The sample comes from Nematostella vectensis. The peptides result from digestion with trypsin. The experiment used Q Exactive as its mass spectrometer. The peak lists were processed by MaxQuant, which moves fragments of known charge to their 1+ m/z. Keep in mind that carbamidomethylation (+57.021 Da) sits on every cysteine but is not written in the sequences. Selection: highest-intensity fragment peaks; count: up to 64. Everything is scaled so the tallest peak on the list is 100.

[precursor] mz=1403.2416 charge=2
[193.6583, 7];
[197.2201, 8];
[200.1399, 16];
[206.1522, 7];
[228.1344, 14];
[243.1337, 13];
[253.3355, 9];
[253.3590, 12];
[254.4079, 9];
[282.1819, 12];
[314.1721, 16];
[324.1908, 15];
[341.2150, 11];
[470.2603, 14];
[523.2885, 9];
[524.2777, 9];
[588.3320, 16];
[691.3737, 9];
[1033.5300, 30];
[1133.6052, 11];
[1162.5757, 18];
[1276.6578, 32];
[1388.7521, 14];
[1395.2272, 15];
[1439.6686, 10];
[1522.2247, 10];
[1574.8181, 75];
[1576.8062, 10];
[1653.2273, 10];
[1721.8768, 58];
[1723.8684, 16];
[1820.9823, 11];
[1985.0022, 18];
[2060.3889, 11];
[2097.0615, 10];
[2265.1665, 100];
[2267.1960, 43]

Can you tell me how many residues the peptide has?
25 amino acid residues.

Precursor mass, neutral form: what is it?
Neutral mass: 2804.469 Da; formula: (m/z − 1.00728) × 2.

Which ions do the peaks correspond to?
{"200.1399": "a2", "228.1344": "b2", "243.1337": "int. LE", "282.1819": "int. PAL", "314.1721": "int. LEA", "324.1908": "b3-17", "341.2150": "b3", "470.2603": "b4", "523.2885": "b5-18", "524.2777": "b5-17", "588.3320": "y5", "691.3737": "b7-18", "1033.5300": "y9", "1162.5757": "y10", "1388.7521": "y12", "1574.8181": "y14", "1721.8768": "y15", "1820.9823": "y16", "2097.0615": "y18", "2265.1665": "y20"}

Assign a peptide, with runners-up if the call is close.
QVLEAPALYVFGELIEMSNIQELAK
Estimated probability: 99%

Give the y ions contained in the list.
y5, y9, y10, y12, y14, y15, y16, y18 and y20.

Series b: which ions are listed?
b2, b3 and b4.